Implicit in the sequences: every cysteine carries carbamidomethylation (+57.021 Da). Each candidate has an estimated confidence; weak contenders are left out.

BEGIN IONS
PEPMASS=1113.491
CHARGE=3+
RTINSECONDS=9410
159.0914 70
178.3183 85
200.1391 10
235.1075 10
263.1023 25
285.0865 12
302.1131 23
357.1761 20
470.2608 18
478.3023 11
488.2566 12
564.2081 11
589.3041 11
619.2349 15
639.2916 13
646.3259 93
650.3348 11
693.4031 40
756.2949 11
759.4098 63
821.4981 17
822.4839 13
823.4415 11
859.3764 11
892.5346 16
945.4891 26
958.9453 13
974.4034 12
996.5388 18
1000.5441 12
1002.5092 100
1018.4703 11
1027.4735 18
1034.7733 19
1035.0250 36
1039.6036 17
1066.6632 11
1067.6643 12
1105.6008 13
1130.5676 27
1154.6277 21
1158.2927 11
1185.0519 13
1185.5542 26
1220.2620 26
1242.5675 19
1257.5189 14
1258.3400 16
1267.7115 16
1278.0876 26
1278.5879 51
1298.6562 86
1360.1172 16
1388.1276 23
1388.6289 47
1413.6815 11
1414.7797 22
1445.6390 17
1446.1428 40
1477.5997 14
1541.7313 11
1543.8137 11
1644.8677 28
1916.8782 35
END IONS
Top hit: FDWDGYADAMLHPYDQDPAQGWIGTANQR
Estimated confidence: very strong, 99%
Elemental formula: C149H204N40O47S
Calculated mass: 3337.4523 Da
Intensity explained: 59%
Cleavages seen: 18 of 28
Ion assignments: immonium W at 159.0914, a2+ at 235.1075, b2+ at 263.1023, internal DW at 302.1131, y4+ at 488.2566, b4+ at 564.2081, y5+ at 589.3041, internal PYDQD at 619.2349, y6+ at 646.3259, y7+ at 759.4098, y8+ at 945.4891, y17++ at 958.9453, y9+ at 1002.5092, y18-H2O++ at 1018.4703, y18++ at 1027.4735, y10+ at 1130.5676, y21++ at 1185.0519, y21++ iso1 at 1185.5542, y22++ at 1242.5675, y23++ at 1278.0876, y23++ iso1 at 1278.5879, y12+ at 1298.6562, y25++ at 1388.1276, y25++ iso1 at 1388.6289, y13+ at 1413.6815, y26++ at 1445.6390, y26++ iso1 at 1446.1428, y14+ at 1541.7313, y17+ at 1916.8782

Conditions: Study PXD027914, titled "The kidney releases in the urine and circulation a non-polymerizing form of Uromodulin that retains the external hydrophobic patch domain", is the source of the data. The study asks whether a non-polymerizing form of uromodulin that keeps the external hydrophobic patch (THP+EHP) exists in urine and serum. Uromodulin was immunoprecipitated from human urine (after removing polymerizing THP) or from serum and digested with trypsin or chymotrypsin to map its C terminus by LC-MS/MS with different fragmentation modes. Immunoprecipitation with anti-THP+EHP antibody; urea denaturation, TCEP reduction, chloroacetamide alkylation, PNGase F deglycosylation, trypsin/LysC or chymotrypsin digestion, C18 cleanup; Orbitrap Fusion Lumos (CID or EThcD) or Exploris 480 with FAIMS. The sample: organism: Homo sapiens; method: Orbitrap Fusion Lumos, trypsin digest, EThcD. Enzyme used for proteolysis: trypsin. Fragmentation used: HCD.